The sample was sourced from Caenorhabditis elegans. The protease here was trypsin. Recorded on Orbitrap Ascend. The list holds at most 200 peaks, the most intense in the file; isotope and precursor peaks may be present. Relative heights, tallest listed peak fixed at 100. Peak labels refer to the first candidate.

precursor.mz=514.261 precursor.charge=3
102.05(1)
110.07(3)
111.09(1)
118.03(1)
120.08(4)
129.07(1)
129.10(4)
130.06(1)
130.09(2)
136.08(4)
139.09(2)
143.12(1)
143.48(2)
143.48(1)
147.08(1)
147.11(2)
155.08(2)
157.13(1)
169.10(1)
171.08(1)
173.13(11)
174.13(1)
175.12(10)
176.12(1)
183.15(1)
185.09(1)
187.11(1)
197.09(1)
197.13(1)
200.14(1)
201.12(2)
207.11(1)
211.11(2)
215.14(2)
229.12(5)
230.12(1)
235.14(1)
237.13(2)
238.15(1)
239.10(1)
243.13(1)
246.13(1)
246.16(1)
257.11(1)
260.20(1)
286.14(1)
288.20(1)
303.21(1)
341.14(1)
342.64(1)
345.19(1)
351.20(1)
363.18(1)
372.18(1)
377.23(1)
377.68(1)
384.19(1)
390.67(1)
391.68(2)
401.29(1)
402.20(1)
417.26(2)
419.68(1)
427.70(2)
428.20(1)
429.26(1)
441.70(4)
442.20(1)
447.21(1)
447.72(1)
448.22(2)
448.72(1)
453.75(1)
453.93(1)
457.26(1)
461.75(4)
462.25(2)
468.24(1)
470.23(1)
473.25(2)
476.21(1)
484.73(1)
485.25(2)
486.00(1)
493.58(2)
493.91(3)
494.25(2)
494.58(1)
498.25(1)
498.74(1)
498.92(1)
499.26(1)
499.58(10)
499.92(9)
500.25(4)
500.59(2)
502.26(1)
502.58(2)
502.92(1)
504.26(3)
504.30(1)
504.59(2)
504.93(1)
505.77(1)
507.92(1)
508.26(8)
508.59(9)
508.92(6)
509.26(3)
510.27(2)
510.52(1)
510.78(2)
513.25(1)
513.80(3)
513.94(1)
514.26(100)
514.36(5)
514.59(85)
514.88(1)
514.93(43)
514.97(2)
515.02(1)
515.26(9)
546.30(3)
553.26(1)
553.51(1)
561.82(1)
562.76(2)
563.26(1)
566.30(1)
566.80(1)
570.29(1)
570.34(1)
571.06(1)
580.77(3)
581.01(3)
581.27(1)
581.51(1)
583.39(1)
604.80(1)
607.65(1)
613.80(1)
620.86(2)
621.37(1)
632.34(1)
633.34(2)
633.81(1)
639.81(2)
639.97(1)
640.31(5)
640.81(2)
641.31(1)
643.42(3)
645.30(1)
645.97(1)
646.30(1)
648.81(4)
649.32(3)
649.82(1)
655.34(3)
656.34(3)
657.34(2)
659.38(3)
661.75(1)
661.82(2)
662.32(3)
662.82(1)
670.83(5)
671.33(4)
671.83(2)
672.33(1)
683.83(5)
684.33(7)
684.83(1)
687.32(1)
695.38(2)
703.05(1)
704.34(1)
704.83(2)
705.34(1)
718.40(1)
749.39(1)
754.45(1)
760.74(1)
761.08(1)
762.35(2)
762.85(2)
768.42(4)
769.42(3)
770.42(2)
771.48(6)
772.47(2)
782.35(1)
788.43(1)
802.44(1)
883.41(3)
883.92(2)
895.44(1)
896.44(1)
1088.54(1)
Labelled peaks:
y1 +R 175.12
y2 +K 303.21
y3 +N 417.26
y4 +E 546.30
y5 +L 659.38
y9^2+ 570.29
y10^2+ +S 613.80
y11^2+ +N 670.83
y12^3+ +L 485.25
b2 +SL 201.12
b4 +NS 402.20
b12^2+ 683.83
y10-H2O^2+ 604.80
y11-H2O^2+ 661.82
y11-NH3^2+ 662.32
b4-H2O 384.19
a2 173.13
prec-H2O^3+ 508.26
prec^3+ 514.26
imm. E 102.05
a2 iso1 174.13
y1 iso1 176.12
prec-H2O^3+ iso1 508.59
prec-H2O^3+ iso2 508.92
prec-H2O^3+ iso3 509.26
prec^3+ iso1 514.59
prec^3+ iso2 514.93
prec^3+ iso3 515.26
y11-NH3^2+ iso1 662.82
y11^2+ iso1 671.33
y11^2+ iso2 671.83
y11^2+ iso3 672.33
b12^2+ iso1 684.33
b12^2+ iso2 684.83
Candidate: SLNSIVTELENKR plus a calcium ion in place of two protons (+37.947 Da), site not determined
Posterior probability: 90%
Also possible: none
Source protein: Chromosome condensation protein dpy-27 (dpy-27, P48996)
Precursor neutral mass: 1539.761 Da